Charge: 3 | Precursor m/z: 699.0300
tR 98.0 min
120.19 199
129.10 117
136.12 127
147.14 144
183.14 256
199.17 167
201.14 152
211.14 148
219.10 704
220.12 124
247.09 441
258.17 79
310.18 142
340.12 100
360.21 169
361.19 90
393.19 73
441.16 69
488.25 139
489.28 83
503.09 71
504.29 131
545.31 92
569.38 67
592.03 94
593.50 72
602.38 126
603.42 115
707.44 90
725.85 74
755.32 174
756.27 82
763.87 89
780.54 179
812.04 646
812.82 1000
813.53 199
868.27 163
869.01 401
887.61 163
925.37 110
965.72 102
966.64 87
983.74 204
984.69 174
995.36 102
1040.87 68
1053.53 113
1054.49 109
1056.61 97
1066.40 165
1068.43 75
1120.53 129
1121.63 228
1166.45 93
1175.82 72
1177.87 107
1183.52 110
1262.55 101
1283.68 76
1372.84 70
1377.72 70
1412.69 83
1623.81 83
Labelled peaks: y(1) +K at 147.14 | y(2) +Y at 310.18 | y(3) +M at 441.16 | y(4) +Q at 569.38 | y(5) +W at 755.32 | y(8) +HDI at 1120.53 | y(9) +Y at 1283.68 | y(10) +E at 1412.69 | y(12) 2+ +PI at 812.04 | y(14) 2+ +IL at 925.37 | b(2) +FV at 247.09 | b(3) +I at 360.21 | b(8) 2+ at 488.25 | y(1)-H2O at 129.10 | a(2) at 219.10 | y(13) 2+ or y(6) at 868.27 | immonium Y at 136.12 | y(5) M+1 at 756.27
ID: FVILPIEYHDIWQMYK - firm, 99%
Calculated mass: 2094.0649 Da
Precursor error: +1.6 ppm
Bond coverage: 11 of 15
Precursor neutral mass: 2094.068 Da

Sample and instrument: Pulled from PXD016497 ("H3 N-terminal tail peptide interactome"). The sample originates from Xenopus laevis. Sample conditions: material: egg extract; extract: biotinylated H3.3 N-terminal tail peptide pull-down, streptavidin beads. The peptides come from proteins digested with trypsin. The fragmentation method was HCD, and the measurements were made on Orbitrap Fusion. The fragment scans are low resolution (about ±0.5 m/z).